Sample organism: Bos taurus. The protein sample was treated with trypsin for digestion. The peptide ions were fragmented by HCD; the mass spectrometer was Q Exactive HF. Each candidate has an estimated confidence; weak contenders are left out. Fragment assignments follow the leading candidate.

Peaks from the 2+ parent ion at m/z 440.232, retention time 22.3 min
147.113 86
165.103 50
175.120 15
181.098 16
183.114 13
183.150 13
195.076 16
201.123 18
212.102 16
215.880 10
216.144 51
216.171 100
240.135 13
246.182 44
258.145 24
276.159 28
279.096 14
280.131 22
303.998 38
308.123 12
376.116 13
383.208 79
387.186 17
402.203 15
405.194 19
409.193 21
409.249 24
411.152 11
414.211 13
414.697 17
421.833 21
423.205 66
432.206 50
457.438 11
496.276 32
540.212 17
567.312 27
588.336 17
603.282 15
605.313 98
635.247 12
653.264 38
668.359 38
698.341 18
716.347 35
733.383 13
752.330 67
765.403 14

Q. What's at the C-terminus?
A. That is lysine (K).

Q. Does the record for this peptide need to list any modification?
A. No, none.

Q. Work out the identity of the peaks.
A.
  147.113 y1+
  195.076 b2-NH3+
  212.102 b2+
  246.182 y2+
  383.208 y7++
  409.249 y3+
  496.276 y4+
  567.312 y5+
  668.359 y6+
  765.403 y7+

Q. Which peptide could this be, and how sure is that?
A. NPTASYVK - 0.99